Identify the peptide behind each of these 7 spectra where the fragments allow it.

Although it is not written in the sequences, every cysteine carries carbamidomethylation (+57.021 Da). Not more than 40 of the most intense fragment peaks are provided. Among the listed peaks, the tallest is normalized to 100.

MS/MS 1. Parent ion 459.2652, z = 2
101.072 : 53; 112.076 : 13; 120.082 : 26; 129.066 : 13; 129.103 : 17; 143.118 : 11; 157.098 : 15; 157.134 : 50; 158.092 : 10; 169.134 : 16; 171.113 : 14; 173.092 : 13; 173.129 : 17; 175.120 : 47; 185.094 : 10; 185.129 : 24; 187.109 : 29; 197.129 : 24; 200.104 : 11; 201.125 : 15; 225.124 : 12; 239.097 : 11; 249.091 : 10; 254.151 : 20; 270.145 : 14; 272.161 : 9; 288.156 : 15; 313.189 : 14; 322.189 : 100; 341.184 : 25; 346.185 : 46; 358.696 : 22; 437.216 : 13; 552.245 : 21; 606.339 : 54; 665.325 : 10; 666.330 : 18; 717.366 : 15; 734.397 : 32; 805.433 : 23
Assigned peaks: no assignments
Top candidate: unassigned

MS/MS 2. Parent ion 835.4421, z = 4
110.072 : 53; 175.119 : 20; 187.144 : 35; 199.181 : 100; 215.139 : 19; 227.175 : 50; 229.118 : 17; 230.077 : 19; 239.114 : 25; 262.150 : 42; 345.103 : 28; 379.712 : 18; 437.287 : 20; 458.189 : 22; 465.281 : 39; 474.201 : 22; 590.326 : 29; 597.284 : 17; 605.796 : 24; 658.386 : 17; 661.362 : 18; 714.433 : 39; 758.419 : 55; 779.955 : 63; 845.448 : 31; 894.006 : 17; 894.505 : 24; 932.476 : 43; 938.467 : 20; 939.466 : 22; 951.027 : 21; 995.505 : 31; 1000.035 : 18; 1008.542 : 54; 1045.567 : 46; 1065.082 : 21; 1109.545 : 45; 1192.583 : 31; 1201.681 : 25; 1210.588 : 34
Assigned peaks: no assignments
Top candidate: no reliable match

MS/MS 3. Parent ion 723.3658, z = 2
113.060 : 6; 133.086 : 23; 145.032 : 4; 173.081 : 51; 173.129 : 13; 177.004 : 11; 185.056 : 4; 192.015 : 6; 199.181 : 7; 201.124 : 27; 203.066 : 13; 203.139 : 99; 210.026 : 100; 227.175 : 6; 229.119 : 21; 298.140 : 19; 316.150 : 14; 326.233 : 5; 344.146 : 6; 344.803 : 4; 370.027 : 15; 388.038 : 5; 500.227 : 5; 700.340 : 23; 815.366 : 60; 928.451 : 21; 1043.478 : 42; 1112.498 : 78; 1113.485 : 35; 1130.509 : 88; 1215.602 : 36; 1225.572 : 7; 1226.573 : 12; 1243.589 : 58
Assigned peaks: no assignments
Top candidate: none found

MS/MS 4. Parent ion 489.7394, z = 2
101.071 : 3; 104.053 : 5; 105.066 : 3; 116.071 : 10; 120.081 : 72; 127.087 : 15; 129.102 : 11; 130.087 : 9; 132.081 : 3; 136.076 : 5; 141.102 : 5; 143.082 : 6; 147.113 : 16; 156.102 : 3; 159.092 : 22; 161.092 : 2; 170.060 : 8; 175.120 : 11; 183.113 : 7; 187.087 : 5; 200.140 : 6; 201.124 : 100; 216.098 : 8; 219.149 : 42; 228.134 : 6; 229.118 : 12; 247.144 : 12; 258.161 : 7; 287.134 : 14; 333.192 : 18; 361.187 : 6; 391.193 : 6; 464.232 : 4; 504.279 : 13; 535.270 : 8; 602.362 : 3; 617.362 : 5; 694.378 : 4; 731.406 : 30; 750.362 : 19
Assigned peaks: 101.07: immonium Q; 104.05: immonium M; 129.10: y1-H2O; 130.09: y1-NH3; 147.11: y1; 159.09: immonium W; 201.12: a2; 229.12: b2; 287.13: int. SQA; 333.19: y2; 464.23: y3; 535.27: y4; 750.36: y6
Top candidate: DLSQAMWK - 85% or none of these - 15%

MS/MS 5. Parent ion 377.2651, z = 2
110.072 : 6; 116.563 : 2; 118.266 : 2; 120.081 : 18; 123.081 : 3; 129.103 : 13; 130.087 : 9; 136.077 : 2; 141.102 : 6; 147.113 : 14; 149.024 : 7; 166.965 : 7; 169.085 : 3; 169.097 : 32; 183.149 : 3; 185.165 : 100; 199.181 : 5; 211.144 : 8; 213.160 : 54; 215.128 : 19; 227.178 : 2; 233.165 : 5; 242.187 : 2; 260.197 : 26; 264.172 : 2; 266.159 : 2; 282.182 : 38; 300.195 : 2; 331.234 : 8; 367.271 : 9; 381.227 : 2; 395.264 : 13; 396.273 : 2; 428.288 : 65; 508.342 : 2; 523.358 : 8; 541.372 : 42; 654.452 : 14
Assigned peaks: 129.10: y1-H2O; 130.09: y1-NH3; 141.10: int. PA-CO; 147.11: y1; 169.10: int. PA; 183.15: int. LP-CO; 185.17: a2; 199.18: int. LL-CO; 211.14: int. LP; 213.16: b2; 227.18: int. LL; 242.19: y2-H2O; 260.20: y2; 282.18: int. LPA; 331.23: y3; 395.26: int. LLPA; 428.29: y4; 541.37: y5; 654.45: y6
Top candidate: VLLPAIK - 95%

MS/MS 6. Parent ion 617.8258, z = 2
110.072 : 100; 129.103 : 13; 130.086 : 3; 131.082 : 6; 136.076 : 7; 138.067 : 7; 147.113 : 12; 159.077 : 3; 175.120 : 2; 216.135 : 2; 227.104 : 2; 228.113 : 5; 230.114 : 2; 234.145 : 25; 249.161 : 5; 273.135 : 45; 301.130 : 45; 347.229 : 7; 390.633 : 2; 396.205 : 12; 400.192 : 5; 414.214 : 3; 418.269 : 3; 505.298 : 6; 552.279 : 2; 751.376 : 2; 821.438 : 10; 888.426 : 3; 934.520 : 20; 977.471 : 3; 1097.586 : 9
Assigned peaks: no assignments
Top candidate: unassigned

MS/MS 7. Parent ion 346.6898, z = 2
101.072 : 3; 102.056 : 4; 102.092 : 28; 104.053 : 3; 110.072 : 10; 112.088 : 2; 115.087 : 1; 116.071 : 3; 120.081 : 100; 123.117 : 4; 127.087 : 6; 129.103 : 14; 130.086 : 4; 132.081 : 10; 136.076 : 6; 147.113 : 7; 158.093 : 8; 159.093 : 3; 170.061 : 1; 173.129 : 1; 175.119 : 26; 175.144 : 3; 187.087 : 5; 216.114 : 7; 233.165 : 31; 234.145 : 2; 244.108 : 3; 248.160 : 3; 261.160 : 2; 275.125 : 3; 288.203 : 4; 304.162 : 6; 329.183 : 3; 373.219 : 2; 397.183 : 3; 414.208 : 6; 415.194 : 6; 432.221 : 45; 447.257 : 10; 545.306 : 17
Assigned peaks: no assignments
Top candidate: unidentified

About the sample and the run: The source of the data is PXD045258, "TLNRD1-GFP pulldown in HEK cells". Sampled organism(s): Homo sapiens. Affinity purification of GFP-tagged TLNRD1 versus GFP alone from transiently transfected HEK293T cells to identify TLNRD1 binding partners. Three biological replicates per bait were analysed by LC-MS/MS. Experimental condition: strain: HEK293T; material: cell lysate; genotype: transient expression of GFP; treatment: GFP bait (control); medium: DMEM with 10% fetal bovine serum; extract: GFP-Trap pulldown. Digestion protease: trypsin. Peptides were fragmented with HCD and the spectra were recorded on Orbitrap Fusion Lumos.